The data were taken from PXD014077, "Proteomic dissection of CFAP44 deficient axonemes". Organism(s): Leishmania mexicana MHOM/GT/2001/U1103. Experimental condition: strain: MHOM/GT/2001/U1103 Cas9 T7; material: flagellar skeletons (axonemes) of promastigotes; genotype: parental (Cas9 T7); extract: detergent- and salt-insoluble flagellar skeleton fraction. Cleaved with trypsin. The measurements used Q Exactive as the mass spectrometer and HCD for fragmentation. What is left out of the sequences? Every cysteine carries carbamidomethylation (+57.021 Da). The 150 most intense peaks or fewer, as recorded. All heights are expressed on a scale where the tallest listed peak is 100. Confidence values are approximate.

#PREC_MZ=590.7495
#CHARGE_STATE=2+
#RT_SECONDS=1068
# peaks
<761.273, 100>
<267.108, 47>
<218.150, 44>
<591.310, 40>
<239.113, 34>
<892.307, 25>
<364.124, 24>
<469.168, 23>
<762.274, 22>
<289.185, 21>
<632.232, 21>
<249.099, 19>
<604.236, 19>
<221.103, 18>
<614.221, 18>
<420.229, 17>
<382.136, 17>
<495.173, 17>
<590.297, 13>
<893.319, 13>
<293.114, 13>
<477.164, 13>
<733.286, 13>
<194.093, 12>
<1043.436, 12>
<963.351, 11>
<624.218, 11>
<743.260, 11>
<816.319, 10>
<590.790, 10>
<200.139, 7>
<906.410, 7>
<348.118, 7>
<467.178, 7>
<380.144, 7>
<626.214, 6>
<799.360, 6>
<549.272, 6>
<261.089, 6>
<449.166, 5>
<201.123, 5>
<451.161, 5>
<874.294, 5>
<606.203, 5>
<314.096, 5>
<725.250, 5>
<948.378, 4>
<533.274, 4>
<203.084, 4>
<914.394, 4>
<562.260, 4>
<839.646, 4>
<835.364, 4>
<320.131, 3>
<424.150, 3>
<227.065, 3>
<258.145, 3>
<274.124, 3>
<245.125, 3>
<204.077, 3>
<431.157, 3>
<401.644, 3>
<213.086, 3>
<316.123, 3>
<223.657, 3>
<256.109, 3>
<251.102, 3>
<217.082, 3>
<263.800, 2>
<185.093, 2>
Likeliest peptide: HEDSYEMAAK - almost certain, 99%
Modified residues: none
Theoretical neutral mass: 1179.4866 Da
Precursor error: -1.9 ppm
Explained intensity: 68%
Backbone bonds with an ion: 8 of 9
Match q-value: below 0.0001
Organism: Leishmania mexicana
Observed mass: 1179.484 Da
Order not shown by the fragments: A9-K10
Assignments: 200.139 y2-H2O, 201.123 y2-NH3, 203.084 MA internal, 218.150 y2, 239.113 a2, 249.099 b2-H2O, 251.102 SY internal, 261.089 EM internal, 267.108 b2, 274.124 MAA internal, 289.185 y3, 293.114 YE internal, 364.124 b3-H2O, 380.144 SYE internal, 382.136 b3, 420.229 y4, 424.150 YEM internal, 451.161 b4-H2O, 469.168 b4, 495.173 EDSY internal, 549.272 y5, 604.236 a5, 614.221 b5-H2O, 632.232 b5, 743.260 b6-H2O, 761.273 b6, 762.274 b6 iso1, 799.360 y7, 892.307 b7, 914.394 y8, 963.351 b8, 1043.436 y9